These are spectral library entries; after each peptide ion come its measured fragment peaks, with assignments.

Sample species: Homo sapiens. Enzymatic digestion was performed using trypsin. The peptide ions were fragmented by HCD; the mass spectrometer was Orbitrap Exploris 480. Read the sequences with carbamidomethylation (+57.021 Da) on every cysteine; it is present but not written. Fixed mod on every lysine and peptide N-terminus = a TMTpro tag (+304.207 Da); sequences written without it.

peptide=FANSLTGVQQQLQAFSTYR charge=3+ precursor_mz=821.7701
1369.686 , 207 y(11)
1352.661 , 116 y(11)-NH3
1241.627 , 280 y(10)
1224.599 , 106 y(10)-NH3
1222.674 , 74 b(9)
1113.568 , 320 y(9)
1096.542 , 95 y(9)-NH3
1094.618 , 242 b(8)
1066.623 , 83 a(8)
995.548 , 488 b(7)
985.510 , 486 y(8)
977.537 , 138 b(7)-H2O
938.526 , 246 b(6)
872.425 , 505 y(7)
855.399 , 107 y(7)-NH3
837.478 , 347 b(5)
819.470 , 92 b(5)-H2O
809.483 , 158 a(5)
744.367 , 423 y(6)
724.395 , 999 b(4)
706.384 , 295 b(4)-H2O
696.400 , 108 a(4)
673.330 , 293 y(5)
650.375 , 65
637.363 , 572 b(3)
566.329 , 103
565.828 , 79
526.262 , 330 y(4)
523.320 , 301 b(2)
489.272 , 161
475.275 , 66
469.767 , 121
460.761 , 219
452.282 , 335 b(1)
452.251 , 78
451.756 , 64
451.319 , 90
439.229 , 119 y(3)
424.288 , 88 a(1)
368.156 , 177
367.172 , 83
362.701 , 165
353.696 , 238
353.182 , 110
351.130 , 82
348.704 , 68
338.182 , 122 y(2)
321.155 , 125 y(2)-NH3
305.214 , 147 intact tag
257.124 , 234 int. QQ
242.150 , 94 int. QL
240.098 , 320
239.114 , 184
230.170 , 154
228.134 , 88 int. VQ
197.128 , 87
175.119 , 328 y(1)
159.076 , 72 int. TG
158.092 , 75 y(1)-NH3
157.097 , 80 int. GV
146.092 , 121
136.076 , 143 imm Y
120.081 , 313 imm F
110.071 , 80
P(correct): 99%